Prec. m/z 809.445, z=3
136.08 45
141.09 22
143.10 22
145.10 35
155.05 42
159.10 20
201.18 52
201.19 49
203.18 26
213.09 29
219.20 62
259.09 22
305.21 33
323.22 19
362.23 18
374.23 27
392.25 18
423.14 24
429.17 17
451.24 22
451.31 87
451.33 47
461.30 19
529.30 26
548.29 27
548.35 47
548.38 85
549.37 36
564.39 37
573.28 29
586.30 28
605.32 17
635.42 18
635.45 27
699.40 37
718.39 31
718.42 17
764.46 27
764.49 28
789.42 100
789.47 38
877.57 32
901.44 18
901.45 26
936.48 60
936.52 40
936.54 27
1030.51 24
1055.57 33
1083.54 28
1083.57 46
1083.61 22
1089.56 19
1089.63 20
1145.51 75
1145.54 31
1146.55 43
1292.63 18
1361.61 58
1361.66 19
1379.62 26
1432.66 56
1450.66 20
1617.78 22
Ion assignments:
451.31 y1
764.49 y4
877.57 y5
392.25 b1
529.30 b2
699.40 b4
451.24 b6²⁺
1030.51 b7
1145.54 b8
573.28 b8²⁺
1292.63 b9
1379.62 b10
1450.66 b11
374.23 y4-NH3²⁺
1361.61 b10-H2O
1432.66 b11-H2O
305.21 whole tag
1146.55 b8 13C
Candidate: [iTRAQ8plex]-SHGLSDEDFSAVIEALK[iTRAQ8plex]
Reliability: very strong
Modifications: an iTRAQ 8-plex tag on the N-terminus and an iTRAQ 8-plex tag on K17 | Elemental formula: C93[13C]14H172N26[15N]2O35 | Share of listed intensity explained: 28% | Organism: Arachis hypogaea | Stretches of unproven order: G3-L4, S5-D6, E14-L16

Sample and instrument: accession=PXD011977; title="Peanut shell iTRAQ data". This sample is of Arachis hypogaea origin. The sample: run type: fraction series; material: shell; extract: high-pH reversed-phase peptide fraction; itraq channels: mixed treatment conditions. Proteins were subjected to digestion with trypsin. What were the spectra measured on? TripleTOF 5600.